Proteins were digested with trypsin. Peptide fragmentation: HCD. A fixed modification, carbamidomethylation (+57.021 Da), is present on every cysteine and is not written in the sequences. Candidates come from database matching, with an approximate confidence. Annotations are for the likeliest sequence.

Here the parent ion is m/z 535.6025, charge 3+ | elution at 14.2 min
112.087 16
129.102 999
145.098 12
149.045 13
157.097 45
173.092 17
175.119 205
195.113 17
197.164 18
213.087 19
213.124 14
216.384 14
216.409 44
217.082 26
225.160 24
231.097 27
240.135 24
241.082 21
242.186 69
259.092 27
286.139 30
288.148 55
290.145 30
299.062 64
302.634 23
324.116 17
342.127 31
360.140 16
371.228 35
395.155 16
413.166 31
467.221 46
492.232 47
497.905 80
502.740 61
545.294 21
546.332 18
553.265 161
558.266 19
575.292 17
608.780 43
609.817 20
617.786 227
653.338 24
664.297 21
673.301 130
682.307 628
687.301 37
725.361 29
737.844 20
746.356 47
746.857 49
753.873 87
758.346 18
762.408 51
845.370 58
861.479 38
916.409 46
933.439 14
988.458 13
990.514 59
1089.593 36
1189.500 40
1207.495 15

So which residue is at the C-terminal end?
Arginine (R).

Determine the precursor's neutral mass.
Take the m/z, subtract 1.00728, multiply what remains by 3, and you get 1603.786 Da.

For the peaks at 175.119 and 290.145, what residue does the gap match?
Peak-to-peak difference 115.026; matches aspartate (D), residue mass 115.027.

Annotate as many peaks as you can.
175.119 is y1+ | 290.145 is y2+ | 575.292 is y4+ | 288.148 is y4++ | 933.439 is y8+ | 467.221 is y8++ | 502.740 is y9++ | 553.265 is y10++ | 617.786 is y11++ | 682.307 is y12++ | 746.356 is y13++ | 497.905 is y13+++ | 242.186 is b2+ | 371.228 is b3+ | 558.266 is y4-NH3+ | 687.301 is y5-NH3+ | 758.346 is y6-NH3+ | 845.370 is y7-NH3+ | 916.409 is y8-NH3+ | 608.780 is y11-H2O++ | 673.301 is y12-H2O++ | 737.844 is y13-NH3++ | 225.160 is b2-NH3+ | 145.098 is int(TA-CO) | 173.092 is int(TA) | 213.087 is int(ET-H2O) | 231.097 is int(ET) | 241.082 is int(EE-H2O) | 259.092 is int(EE) | 342.127 is int(EET-H2O) | 360.140 is int(EET) | 112.087 is imm(R-NH3) | 746.857 is y13++ iso1

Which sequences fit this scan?
- LKEETAASAEERDR: 99%
Probably mixed in: VGGSSEVEVSEKKDR, 3+, precursor 535.94. Ions: 157.097 is b2+ | 546.332 is y4+ | 762.408 is y6+ | 861.479 is y7+ | 990.514 is y8+ | 1089.593 is y9+